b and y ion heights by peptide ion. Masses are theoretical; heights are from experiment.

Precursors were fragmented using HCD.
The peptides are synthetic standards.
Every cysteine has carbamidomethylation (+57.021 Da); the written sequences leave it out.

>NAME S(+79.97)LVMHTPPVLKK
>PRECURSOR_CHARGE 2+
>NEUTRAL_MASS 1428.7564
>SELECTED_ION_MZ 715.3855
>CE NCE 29
m/e;Intensity;Ion
681.47;100;y6
782.51;63;y7
919.57;49;y8
1050.61;47;y9
525.81;38;y9++
275.21;34;y2
380.16;33;b3
575.34;31;y10++
749.31;24;b6
147.11;22;y1
460.29;20;y8++
1155.56;19;b10
388.29;17;y3
1042.48;14;b9
631.89;13;y11++
648.26;12;b5
584.41;6;y5
281.09;5;b2
1283.66;5;b11
1149.68;4;y10

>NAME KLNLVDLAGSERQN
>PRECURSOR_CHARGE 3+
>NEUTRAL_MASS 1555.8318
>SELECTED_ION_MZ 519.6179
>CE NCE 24
m/e;Intensity;Ion
690.32;100;y6
683.41;69;b6
796.49;63;b7
345.66;24;y6++
398.75;22;b7++
761.35;22;y7
434.27;21;b8++
633.30;20;y5
381.18;19;y7++
546.26;16;y4
867.53;13;b8
317.15;9;y5++
712.90;9;b13++
133.06;8;y1
342.21;8;b6++
417.22;8;y3
469.31;8;b4
568.38;7;b5
648.87;6;b12++
462.78;5;b9++
437.72;4;y8++
924.55;4;b9
284.69;3;b5++
261.12;2;y2
495.24;2;y9++
506.30;2;b10++
989.46;2;y9
242.19;1;b2
356.23;1;b3
874.44;1;y8

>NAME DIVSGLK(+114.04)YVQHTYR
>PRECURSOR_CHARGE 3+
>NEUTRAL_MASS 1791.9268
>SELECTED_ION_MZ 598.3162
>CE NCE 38
m/e;Intensity;Ion
966.48;100;y7
576.29;67;y4
803.42;66;y6
229.12;62;b2
704.35;58;y5
439.23;37;y3
175.12;35;y1
604.81;30;y8++
1208.62;21;y8
733.38;20;y11++
338.18;19;y2
689.86;12;y10++
661.35;11;y9++
328.19;8;b3
782.92;6;y12++
483.74;4;y7++
288.65;3;y4++
1378.72;3;y10
839.46;2;y13++

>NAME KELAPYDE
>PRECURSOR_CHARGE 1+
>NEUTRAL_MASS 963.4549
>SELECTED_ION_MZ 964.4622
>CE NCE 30
m/e;Intensity;Ion
523.20;100;y4
442.27;62;b4
594.24;24;y5
258.14;16;b2
817.41;15;b7
702.38;8;b6
426.15;7;y3
371.23;6;b3
263.09;4;y2
539.32;4;b5
148.06;2;y1

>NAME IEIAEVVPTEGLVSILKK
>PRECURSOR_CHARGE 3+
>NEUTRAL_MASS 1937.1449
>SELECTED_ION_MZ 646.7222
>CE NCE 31
m/e;Intensity;Ion
243.13;100;b2
1184.72;93;y11
592.87;71;y11++
642.40;22;y12++
791.97;17;y15++
356.22;13;b3
756.46;12;y14++
848.52;12;y16++
147.11;11;y1
588.41;10;y5
1283.79;9;y12
655.37;8;b6
687.48;8;y6
1087.67;8;y10
556.30;7;b5
691.93;6;y13++
986.62;6;y9
275.21;5;y2
388.29;4;y3
544.34;4;y10++
427.26;2;b4